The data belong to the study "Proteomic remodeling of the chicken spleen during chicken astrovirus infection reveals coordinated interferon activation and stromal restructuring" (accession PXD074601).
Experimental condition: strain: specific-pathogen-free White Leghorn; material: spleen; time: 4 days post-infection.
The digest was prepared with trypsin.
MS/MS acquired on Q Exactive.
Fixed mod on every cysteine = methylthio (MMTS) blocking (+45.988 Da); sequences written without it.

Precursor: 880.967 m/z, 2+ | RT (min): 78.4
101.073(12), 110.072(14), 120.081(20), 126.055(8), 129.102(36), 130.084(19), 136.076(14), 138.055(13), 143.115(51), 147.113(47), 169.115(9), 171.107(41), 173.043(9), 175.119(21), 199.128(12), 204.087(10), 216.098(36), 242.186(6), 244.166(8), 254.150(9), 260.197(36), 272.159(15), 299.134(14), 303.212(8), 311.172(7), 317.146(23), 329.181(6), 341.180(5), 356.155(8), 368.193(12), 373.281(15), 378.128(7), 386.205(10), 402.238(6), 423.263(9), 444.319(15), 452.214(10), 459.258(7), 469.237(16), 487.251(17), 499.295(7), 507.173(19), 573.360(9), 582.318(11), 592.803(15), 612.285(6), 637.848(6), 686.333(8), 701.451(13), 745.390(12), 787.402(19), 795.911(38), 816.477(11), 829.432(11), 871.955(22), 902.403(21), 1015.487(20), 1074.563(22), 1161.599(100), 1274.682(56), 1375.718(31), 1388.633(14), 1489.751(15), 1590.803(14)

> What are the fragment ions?
y(10) = 1161.599, y(11) = 1274.682, y(1) = 147.113, y(14)^2 = 795.911, internal TN = 216.098, y(1)-H2O = 129.102, y(2) = 260.197, y(12) = 1375.718, internal TNT = 317.146, precursor-H2O^2 = 871.955, y(9) = 1074.563, y(14)-NH3^2 = 787.402, y(1)-NH3 = 130.084, b(5) = 487.251, b(5)-H2O = 469.237, y(4) = 444.319, b(3) = 272.159, y(3) = 373.281, y(13) = 1489.751, y(14) = 1590.803, internal TNT-H2O = 299.134, b(13) = 1388.633, y(6) = 701.451, b(4)-H2O = 368.193, y(13)^2 = 745.390, y(7) = 816.477, b(6)-H2O = 582.318, b(4) = 386.205, b(3)-H2O = 254.150, y(5) = 573.360, a(3) = 244.166, internal ITN-H2O = 311.172, a(5) = 459.258, y(11)^2 = 637.848, y(2)-H2O = 242.186, internal ITN = 329.181

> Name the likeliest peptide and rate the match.
GITNTLSEEDKEALLK
Match confidence: very strong